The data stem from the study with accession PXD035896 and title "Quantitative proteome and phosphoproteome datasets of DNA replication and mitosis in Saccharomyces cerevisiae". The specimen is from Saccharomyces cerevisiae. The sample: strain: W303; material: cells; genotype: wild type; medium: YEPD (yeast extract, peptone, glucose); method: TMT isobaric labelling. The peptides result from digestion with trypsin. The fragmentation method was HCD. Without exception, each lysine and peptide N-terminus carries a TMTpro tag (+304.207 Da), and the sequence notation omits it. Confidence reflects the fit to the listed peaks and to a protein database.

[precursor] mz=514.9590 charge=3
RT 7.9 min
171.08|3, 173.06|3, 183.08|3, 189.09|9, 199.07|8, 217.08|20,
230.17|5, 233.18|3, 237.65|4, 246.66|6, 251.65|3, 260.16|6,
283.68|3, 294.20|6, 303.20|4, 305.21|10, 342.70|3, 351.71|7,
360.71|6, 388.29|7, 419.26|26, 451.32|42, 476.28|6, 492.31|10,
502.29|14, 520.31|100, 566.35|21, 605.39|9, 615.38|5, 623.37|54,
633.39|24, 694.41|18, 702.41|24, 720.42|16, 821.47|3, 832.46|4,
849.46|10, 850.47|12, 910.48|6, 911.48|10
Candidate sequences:
1. NTISEAGDK: 99%
Modified residues: only the fixed ones; Monoisotopic mass: 1541.8546 Da; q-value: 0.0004
Interpreted peaks: 451.32 [y1], 566.35 [y2], 283.68 [y2^2], 623.37 [y3], 694.41 [y4], 910.48 [y6], 419.26 [b1], 520.31 [b2], 633.39 [b3], 720.42 [b4], 849.46 [b5], 502.29 [b2-H2O], 615.38 [b3-H2O], 702.41 [b4-H2O], 492.31 [a2], 605.39 [a3], 821.47 [a5], 173.06 [int GD], 189.09 [int SE-CO], 199.07 [int SE-H2O], 217.08 [int SE], 305.21 [whole tag]